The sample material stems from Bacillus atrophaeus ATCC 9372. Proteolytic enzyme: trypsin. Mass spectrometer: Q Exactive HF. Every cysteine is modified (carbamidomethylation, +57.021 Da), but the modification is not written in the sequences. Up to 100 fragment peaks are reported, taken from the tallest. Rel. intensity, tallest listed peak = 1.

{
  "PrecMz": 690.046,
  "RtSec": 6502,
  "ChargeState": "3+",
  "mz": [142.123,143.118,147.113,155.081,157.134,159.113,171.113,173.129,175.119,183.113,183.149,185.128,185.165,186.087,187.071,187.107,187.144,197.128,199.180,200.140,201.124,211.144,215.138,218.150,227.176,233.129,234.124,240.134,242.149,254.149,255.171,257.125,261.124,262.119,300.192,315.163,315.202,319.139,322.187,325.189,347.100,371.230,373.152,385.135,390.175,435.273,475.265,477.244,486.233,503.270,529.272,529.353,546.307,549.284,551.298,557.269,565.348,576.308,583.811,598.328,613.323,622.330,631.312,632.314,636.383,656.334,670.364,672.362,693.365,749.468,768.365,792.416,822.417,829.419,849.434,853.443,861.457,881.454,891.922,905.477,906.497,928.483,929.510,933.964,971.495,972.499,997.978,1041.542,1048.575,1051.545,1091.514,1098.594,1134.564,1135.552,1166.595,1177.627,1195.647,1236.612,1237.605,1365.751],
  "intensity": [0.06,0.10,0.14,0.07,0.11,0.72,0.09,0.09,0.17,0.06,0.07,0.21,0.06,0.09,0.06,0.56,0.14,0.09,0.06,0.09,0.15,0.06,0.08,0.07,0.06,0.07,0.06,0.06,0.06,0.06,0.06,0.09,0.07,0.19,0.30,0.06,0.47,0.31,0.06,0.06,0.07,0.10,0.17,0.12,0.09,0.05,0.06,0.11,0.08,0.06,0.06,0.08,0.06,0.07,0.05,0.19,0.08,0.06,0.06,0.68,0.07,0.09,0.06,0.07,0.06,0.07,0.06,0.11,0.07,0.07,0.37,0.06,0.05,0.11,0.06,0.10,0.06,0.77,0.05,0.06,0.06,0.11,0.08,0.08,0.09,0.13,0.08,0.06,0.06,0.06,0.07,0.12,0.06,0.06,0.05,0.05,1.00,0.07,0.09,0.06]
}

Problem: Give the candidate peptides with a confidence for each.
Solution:
  SVLAANFGIPGYELAHIPAK, confident, 99%

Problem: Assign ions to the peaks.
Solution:
147.11,y1 +K
218.15,y2 +A
315.20,y3 +P
565.35,y5 +HI
636.38,y6 +A
749.47,y7 +L
1098.59,y10 +GYE
1195.65,y11 +P
598.33,y11 2+
1365.75,y13 +GI
187.11,b2 +SV
300.19,b3 +L
371.23,b4 +A
200.14,y2-H2O
201.12,y2-NH3
1177.63,y11-H2O
159.11,a2
257.13,int AAN
319.14,int NFG
322.19,int LAH
325.19,int GIPG
390.18,int ANFG
435.27,int LAHI
631.31,int PGYELA

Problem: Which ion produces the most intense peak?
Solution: Peak m/z 1195.647 -> y11: the last 11 residues (PGYELAHIPAK), charge 1+.